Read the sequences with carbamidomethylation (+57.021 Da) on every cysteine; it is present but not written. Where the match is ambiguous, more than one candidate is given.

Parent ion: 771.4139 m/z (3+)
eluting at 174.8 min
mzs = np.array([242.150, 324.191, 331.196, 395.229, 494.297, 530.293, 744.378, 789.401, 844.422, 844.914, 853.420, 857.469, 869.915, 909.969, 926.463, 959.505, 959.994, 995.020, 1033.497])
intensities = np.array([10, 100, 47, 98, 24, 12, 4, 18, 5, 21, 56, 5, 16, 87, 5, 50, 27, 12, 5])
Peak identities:
331.196 → y3 +PSK
789.401 → y13^2+
853.420 → y14^2+ +Q
909.969 → y15^2+ +I
959.505 → y16^2+ +V
995.020 → y17^2+ +A
324.191 → b3 +(-17.03)-QVL
395.229 → b4 +A
494.297 → b5 +V
744.378 → b13^2+
844.422 → y14-18^2+
844.914 → y14-17^2+
926.463 → b16-17^2+
242.150 → int. IQ
Ranking:
1) (-17.03)-QVLAVIQIEDEHERQPLPSK | very likely
Modified residues: cyclisation to pyroglutamate on the N-terminus
Molecular formula: C102H166N28O33
Calculated mass: 2311.2172 Da
Mass error: +1.1 ppm
Intensity explained: 89%
Bonds covered: 7 of 19
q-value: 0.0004
Protein: Iron-chelator utilization protein (PP_1056, Q88NZ7)
Position in protein: 162-181
Species: Pseudomonas putida
Stretches of unproven order: Q1-L3, I8-E13, R14-L17, P18-K20

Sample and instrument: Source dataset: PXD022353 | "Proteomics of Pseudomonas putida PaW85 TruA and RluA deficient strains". Sample origin: Pseudomonas putida KT2440. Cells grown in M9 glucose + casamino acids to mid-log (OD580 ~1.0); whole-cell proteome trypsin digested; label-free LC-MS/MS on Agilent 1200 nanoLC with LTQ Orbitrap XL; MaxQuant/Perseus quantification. The sample: strain: PaW85 (KT2440 isogenic); material: whole cells; genotype: truA deletion; medium: M9 glucose + casamino acids; time: mid-log phase. The sample was digested using trypsin. Tandem mass spectra were obtained on LTQ Orbitrap XL.